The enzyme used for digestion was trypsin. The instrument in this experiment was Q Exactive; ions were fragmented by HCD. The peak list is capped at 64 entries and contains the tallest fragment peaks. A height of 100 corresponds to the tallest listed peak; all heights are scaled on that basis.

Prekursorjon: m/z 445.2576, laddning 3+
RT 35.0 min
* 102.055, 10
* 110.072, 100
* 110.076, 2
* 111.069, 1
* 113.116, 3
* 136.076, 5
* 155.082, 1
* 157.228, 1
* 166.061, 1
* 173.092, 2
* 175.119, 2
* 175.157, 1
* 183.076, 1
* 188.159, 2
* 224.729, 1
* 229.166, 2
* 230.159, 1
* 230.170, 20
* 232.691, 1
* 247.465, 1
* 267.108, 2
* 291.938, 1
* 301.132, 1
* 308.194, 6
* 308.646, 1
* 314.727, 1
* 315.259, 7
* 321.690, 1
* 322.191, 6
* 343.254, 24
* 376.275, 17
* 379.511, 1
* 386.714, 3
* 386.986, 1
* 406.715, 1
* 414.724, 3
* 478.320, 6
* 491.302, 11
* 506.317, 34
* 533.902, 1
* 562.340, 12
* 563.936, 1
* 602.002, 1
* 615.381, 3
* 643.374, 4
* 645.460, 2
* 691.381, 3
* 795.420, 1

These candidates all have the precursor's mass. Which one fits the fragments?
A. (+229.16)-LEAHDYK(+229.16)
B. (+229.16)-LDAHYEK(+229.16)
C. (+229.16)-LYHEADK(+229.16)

Choice C, (+229.16)-LYHEADK(+229.16).

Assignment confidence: 99%
Interpreted peaks: imm H 110.072, b2 506.317, b1 343.254, tag ion 230.170, y1 376.275, y3 562.340, y2 491.302, imm E 102.055, a1 315.259, a2 478.320, b3++ 322.191, imm Y 136.076, b3 643.374, y4 691.381, b4++ 386.714, a3 615.381, y5++ 414.724, int(HE) 267.108, int(YH) 301.132